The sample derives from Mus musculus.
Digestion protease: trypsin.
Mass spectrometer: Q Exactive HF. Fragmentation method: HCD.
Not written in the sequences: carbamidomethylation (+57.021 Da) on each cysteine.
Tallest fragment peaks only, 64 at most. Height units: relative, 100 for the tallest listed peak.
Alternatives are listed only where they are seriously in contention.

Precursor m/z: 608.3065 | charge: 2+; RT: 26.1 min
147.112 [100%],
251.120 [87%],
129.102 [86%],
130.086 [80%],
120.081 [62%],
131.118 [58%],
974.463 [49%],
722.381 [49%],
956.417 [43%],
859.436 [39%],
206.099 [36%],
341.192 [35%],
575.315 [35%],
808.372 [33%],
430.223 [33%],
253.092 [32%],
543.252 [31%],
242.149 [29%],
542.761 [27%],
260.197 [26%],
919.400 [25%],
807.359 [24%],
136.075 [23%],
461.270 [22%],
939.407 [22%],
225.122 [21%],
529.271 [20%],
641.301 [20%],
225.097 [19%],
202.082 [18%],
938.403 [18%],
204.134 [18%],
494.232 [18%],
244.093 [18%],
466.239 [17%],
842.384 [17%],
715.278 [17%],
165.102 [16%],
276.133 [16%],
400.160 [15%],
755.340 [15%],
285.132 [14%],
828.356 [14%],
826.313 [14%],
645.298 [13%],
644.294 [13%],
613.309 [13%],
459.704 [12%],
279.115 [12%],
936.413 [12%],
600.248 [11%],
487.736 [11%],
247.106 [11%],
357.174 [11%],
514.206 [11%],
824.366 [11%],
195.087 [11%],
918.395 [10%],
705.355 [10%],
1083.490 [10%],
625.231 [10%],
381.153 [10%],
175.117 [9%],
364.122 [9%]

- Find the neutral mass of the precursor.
  The expression (m/z − 1.00728) × 2 evaluates to 1214.598 Da.

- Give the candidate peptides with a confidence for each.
  IQDHFNSNIK [0.99]

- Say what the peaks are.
  147.112 (y1), 260.197 (y2), 461.270 (y4), 575.315 (y5), 722.381 (y6), 859.436 (y7), 430.223 (y7(2+)), 974.463 (y8), 487.736 (y8(2+)), 242.149 (b2), 357.174 (b3), 494.232 (b4), 641.301 (b5), 755.340 (b6), 842.384 (b7), 956.417 (b8), 129.102 (y1-H2O), 130.086 (y1-NH3), 705.355 (y6-NH3), 542.761 (y9-H2O(2+)), 543.252 (y9-NH3(2+)), 225.122 (b2-NH3), 824.366 (b7-H2O), 938.403 (b8-H2O), 466.239 (a4), 613.309 (a5), 202.082 (int(NS)), 225.097 (int(DH-CO)), 244.093 (int(QD)), 253.092 (int(DH)), 285.132 (int(HF)), 381.153 (int(QDH)), 400.160 (int(DHF)), 514.206 (int(DHFN)), 120.081 (immonium F)